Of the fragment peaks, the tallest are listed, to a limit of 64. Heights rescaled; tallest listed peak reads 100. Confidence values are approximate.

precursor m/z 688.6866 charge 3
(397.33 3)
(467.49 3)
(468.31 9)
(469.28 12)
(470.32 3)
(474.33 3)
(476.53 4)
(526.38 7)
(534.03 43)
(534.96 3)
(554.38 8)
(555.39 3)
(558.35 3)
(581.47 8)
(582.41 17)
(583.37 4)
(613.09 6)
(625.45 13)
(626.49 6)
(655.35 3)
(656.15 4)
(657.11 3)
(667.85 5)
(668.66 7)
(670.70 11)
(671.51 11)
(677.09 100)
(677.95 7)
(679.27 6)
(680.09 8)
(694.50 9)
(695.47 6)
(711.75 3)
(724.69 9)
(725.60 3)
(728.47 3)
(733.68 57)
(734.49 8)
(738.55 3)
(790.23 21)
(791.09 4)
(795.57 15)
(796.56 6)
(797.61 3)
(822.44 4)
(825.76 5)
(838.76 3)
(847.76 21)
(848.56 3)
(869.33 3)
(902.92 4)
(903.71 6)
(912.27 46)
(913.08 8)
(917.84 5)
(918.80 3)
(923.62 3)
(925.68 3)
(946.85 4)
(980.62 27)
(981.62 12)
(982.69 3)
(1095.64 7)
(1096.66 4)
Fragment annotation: {"397.33": "y3+", "468.31": "b4-H2O+", "469.28": "b4-NH3+", "470.32": "b4-NH3+ 13C", "526.38": "y4+", "534.03": "b9-H2O++", "581.47": "b5-H2O+", "582.41": "b5-NH3+", "583.37": "b5-NH3+ 13C", "613.09": "y11++", "625.45": "y5+", "626.49": "y5+ 13C", "677.09": "y12++", "694.50": "b6-H2O+", "724.69": "y13-H2O++", "733.68": "y13++", "738.55": "y6+", "790.23": "y14++", "795.57": "y7+", "796.56": "y7+ 13C", "847.76": "y15++", "912.27": "y16++", "923.62": "y8+", "980.62": "y9+", "981.62": "y9+ 13C", "1095.64": "y10+", "1096.66": "y10+ 13C"}
First choice: QIEDIIKEN[+0.9840]GQGLVESYK, fairly high
Mods: deamidation on N9
Formula: C90H146N22O33
Monoisotopic mass: 2063.0423 Da
Error: -2.1 ppm
Backbone bonds with an ion: 14 of 17
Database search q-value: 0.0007
From protein: Phenylalanine--tRNA ligase beta subunit (pheT, Q189P6)
Residues: 723-740
Precursor neutral mass: 2063.038 Da
Order not fixed by the main ion series: Q1-I2, S16-K18

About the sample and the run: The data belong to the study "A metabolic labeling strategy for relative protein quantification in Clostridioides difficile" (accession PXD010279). Species of origin: Clostridioides difficile 630. The study establishes 15N metabolic labeling for relative protein quantification in Clostridioides difficile 630Δerm. Cytosolic proteomes of cells grown in complex medium (BHI) and two minimal media (CDMM, CDCM), harvested in late exponential and early stationary phase in biological triplicates, were spiked with a 15N-labelled heavy standard and compared with label-free quantification (NSAF, LFQ). The sample: strain: 630Δerm; material: cells; extract: cytosolic protein fraction; medium: brain heart infusion (BHI) complex medium; time: late exponential phase; internal standard: 15N-labelled cells grown on 15N-CDCM. The proteins were cleaved with trypsin. Mass spectrometer LTQ Orbitrap Velos, fragmentation CID. Fragment masses are of low resolution, good to about 0.5 m/z.